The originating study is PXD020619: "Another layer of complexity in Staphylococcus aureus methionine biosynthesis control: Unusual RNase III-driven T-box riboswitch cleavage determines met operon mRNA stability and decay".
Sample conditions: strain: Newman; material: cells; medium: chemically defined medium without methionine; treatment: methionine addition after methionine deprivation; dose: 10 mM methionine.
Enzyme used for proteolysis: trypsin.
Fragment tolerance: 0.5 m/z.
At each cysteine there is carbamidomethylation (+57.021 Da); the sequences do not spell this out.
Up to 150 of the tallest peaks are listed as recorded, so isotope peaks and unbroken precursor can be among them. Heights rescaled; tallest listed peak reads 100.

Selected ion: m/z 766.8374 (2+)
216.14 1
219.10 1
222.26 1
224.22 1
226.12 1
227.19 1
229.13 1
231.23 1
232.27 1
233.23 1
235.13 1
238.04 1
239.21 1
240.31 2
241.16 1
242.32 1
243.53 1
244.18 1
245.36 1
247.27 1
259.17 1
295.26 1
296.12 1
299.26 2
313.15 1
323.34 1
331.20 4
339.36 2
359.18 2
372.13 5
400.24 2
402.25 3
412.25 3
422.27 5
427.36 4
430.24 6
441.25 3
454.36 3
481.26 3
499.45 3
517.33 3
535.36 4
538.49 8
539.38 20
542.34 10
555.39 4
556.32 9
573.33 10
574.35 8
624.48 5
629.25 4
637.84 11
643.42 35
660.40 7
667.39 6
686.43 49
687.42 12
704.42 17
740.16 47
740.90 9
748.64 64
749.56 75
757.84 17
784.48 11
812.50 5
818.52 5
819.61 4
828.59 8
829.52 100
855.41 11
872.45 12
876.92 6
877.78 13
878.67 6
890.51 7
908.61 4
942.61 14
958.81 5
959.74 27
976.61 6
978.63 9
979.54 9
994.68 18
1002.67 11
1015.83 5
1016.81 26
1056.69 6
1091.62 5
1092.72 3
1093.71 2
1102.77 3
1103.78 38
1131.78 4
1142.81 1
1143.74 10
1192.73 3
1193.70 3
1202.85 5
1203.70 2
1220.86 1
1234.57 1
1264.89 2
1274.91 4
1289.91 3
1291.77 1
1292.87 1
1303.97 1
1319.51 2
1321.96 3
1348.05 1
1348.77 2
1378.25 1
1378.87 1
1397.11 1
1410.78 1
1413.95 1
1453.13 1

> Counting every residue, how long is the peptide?
A total of 12 residues.

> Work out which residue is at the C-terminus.
R (arginine).

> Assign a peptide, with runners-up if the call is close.
EEMSNIWTDQNR[Label:13C(6)15N(4)]
Est. probability: 99%
Lower-ranked matches: none

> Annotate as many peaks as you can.
829.52 y6, 686.43 b6-H2O, 643.42 y5, 704.42 b6, 757.84 prec-H2O++, 942.61 y7, 872.45 b7-H2O, 637.84 y10++, 542.34 y4, 1143.74 y9, 573.33 b5-H2O, 890.51 b7, 1056.69 y8, 812.50 y6-NH3, 427.36 y3, 299.26 y2

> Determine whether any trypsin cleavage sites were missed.
It has none.

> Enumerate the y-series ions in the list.
y2, y3, y4, y5, y6, y7, y8, y9 and y10.